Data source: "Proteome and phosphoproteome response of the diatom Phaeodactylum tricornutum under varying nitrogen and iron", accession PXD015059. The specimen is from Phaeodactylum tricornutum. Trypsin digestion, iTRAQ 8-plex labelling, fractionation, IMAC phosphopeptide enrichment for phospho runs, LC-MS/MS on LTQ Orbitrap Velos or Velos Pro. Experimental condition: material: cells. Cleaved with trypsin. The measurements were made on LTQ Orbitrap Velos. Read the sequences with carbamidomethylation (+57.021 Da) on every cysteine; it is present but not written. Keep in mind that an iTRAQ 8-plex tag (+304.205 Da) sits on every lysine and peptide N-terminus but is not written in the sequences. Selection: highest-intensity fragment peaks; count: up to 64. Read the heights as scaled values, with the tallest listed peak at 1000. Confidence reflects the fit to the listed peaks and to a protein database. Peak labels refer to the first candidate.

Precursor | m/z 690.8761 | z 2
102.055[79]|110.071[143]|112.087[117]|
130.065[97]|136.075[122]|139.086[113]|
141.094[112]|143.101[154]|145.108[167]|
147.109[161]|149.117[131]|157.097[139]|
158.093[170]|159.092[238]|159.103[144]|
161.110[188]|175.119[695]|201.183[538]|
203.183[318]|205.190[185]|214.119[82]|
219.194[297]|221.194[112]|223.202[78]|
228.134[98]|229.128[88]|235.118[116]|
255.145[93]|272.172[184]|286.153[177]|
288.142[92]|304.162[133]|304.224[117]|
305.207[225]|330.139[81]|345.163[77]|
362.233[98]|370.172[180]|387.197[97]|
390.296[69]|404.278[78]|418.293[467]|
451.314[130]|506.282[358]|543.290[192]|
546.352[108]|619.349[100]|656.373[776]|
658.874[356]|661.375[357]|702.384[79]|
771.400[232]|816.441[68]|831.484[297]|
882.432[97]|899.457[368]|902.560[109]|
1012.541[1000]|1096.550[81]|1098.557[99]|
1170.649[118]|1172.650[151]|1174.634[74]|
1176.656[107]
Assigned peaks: 102.055 Imm-E | 112.087 Imm-R-NH3 | 158.093 y1-NH3 | 175.119 y1 | 286.153 y2-H2O | 304.162 y2 | 387.197 y3-CH4SO | 390.296 a1 | 418.293 b1 | 546.352 b2 | 656.373 y6-CH4SO | 658.874 prec-CH4SO^2 | 661.375 b3 | 771.400 y7-CH4SO | 831.484 b5 | 899.457 y8-CH4SO
Suggested sequence: LQDLGVM[Oxidation]ER
ID confidence: near certain
Mods: oxidation on M7 | Elemental formula: C51[13C]7H101N16[15N]O19S | Monoisotopic mass: 1379.7386 Da | Source protein: Helicase-associated domain-containing protein (PHATRDRAFT_44894, B7FW16) | Location: 307-315 | Taxon: Phaeodactylum tricornutum | Observed mass: 1379.738 Da | Residues whose order the peaks leave open: L4-G5, V6-M7